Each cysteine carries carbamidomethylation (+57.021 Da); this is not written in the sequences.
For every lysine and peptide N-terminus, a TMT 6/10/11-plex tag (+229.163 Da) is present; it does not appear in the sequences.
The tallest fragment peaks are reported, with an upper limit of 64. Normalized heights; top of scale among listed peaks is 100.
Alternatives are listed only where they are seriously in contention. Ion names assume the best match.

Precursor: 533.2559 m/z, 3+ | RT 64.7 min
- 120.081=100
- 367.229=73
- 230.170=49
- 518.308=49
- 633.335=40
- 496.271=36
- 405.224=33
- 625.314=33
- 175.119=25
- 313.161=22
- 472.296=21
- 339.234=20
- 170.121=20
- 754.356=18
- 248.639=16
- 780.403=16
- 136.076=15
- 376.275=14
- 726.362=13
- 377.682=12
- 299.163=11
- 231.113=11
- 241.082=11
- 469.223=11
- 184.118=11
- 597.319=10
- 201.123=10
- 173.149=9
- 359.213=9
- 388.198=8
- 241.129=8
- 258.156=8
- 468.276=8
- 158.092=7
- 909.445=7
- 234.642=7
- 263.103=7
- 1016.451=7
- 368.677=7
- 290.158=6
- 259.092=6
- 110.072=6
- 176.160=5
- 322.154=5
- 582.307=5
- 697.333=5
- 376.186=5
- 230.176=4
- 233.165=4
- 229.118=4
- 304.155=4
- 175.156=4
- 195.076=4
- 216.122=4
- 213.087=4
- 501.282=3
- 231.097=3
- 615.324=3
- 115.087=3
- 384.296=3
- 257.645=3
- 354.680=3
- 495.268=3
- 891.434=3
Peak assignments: y1 at 175.119, y2 at 322.154, y3 at 469.223, y4 at 582.307, y5 at 697.333, b1 at 367.229, b1++ at 184.118, b2 at 496.271, b2++ at 248.639, b3 at 625.314, b3++ at 313.161, b4 at 754.356, b4++ at 377.682, b6 at 1016.451, y1-NH3 at 158.092, y2-CH4SO at 258.156, y3-CH4SO at 405.224, y4-CH4SO at 518.308, y5-CH4SO at 633.335, y6-CH4SO at 780.403, y7-CH4SO at 909.445, b3-H2O++ at 304.155, b4-H2O++ at 368.677, a1 at 339.234, a2 at 468.276, a3 at 597.319, a4 at 726.362, int(DL-CO) at 201.123, int(DL) at 229.118, int(EE-CO) at 231.097, int(EE-H2O) at 241.082, int(EE) at 259.092, int(FD) at 263.103, int(FDL) at 376.186, imm H at 110.072, imm F at 120.081, cleaved tag at 230.170
Possible identities:
  HEEEFDLFM[Oxidation]R (prob. 99%)
Mods: oxidation on M9
Chemical formula: C68[13C]4H105N16[15N]O22S
Monoisotopic mass: 1596.7445 Da
Precursor error: +0.8 ppm
Explained intensity: 78%
Bonds covered: 9 of 9
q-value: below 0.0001
Organism: Homo sapiens
Measured neutral mass: 1596.746 Da
Order taken from the database: none

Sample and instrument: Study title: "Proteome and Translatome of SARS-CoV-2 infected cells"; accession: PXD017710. Species of origin: Homo sapiens. Proteins were cut into peptides with trypsin. Spectra from Q Exactive HF, fragmentation method HCD.